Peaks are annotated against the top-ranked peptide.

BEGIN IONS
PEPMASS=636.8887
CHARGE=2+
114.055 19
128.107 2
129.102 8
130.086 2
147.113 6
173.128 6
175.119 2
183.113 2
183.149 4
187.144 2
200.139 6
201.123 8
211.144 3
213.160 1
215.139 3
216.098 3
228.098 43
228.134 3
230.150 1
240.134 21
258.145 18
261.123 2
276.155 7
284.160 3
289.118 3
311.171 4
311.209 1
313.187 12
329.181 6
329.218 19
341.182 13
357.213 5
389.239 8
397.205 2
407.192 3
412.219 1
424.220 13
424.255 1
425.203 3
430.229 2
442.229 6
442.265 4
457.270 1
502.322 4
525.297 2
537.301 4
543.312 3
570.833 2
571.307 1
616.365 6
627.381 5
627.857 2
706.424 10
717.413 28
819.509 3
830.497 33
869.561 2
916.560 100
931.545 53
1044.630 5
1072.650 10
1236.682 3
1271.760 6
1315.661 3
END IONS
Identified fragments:
- 175.119: y1
- 706.424: y6
- 819.509: y7
- 916.560: y8
- 1072.650: y10
- 201.123: b2
- 258.145: b3
- 357.213: b4
- 183.113: b2-H2O
- 240.134: b3-H2O
- 173.128: a2
- 230.150: a3
- 329.218: a4
Best match: VTGVPISFLLAR
How sure: 0.99
Molecular formula: C60H101N15O15
Bonds covered: 6 of 11

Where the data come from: organism=Nicotiana benthamiana. Sample details: material: leaf nuclear fractions and isolated Cajal bodies; extract: fluorescence-activated sorted nuclei and particles, crosslink reversed; method: label-free, Orbitrap Exploris 480, top20 HCD; pooled peak list. Digest: trypsin. Charge deconvolution was applied to those fragments whose charge was readable.